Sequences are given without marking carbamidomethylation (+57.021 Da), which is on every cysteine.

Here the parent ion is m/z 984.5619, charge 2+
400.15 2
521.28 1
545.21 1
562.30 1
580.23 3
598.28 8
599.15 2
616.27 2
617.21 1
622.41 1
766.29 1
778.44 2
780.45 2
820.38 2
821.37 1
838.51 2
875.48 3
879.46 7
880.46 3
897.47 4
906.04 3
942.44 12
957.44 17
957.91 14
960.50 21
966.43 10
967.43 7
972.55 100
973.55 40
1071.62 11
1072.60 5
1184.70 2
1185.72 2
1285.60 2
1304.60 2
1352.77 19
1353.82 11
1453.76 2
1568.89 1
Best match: GTPTSATPALVPPPPALPGVK [probable]
Modifications: none | Molecular formula: C91H150N22O26 | Theoretical neutral mass: 1967.1092 Da | Precursor error: +0.0 ppm | Bond coverage: 7 of 20 | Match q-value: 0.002 | Protein: serine-type D-Ala-D-Ala carboxypeptidase (BAE27_11605, A0A1E7YKR7) | Location: 30-50 | Precursor neutral mass: 1967.109 Da
Explained peaks: 972.55 y10 | 973.55 y10 13C | 1352.77 y14 | 1353.82 y14 13C | 1071.62 y11 | 598.28 b7-H2O | 879.46 b10-H2O | 1072.60 y11 13C | 897.47 b10 | 880.46 b10-H2O 13C | 875.48 y9 | 616.27 b7 | 1184.70 y12 | 1185.72 y12 13C | 778.44 y8 | 599.15 b7-H2O 13C | 400.15 y4 | 1568.89 b17 | 617.21 b7 13C

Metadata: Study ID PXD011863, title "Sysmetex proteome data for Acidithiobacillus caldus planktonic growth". Sample origin: Acidithiobacillus caldus. Part of a biomining project studying planktonic and mineral-attached (biofilm) cells of acidophilic bacteria during chalcopyrite bioleaching, alone or in combinations and inoculation orders. This dataset holds proteomes of planktonic Acidithiobacillus caldus cells. Sample details: material: planktonic cells. Digestion of the proteins employed trypsin. Instrument | LTQ Orbitrap Elite. Low-resolution MS/MS; allow 0.5 m/z on fragment masses.